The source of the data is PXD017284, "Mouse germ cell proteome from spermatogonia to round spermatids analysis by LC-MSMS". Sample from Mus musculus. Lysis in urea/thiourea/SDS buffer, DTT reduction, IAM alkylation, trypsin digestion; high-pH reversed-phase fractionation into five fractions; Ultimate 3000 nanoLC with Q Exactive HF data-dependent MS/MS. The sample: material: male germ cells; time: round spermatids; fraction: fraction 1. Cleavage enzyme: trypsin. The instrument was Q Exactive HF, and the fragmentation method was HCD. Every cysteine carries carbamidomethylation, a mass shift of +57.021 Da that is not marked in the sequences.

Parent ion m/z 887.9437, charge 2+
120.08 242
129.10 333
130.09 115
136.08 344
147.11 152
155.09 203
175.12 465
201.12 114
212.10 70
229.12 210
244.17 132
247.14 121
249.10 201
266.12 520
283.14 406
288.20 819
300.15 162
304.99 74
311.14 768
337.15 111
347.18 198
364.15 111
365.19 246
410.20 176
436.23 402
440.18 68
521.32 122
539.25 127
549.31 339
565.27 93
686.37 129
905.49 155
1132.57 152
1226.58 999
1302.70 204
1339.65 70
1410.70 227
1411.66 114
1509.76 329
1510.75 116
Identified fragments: 175.12 y1, 288.20 y2, 686.37 y5, 565.27 y9^2+, 1226.58 y10, 1339.65 y11, 1410.70 y12, 1509.76 y13, 266.12 b2, 365.19 b3, 436.23 b4, 549.31 b5, 249.10 b2-17, 347.18 b3-18, 521.32 a5, 201.12 internal-DI-28, 229.12 internal-DI, 283.14 internal-PGQ
Putative peptide: HQVALPGQEEPWDIR
ID confidence: very strong
Elemental formula: C79H119N23O24 | Mass error: -3.9 ppm | Intensity explained: 59% | From protein: Ubiquitin-related modifier 1 (Urm1, Q9D2P4) | Position in protein: 25-39 | Precursor neutral mass: 1773.873 Da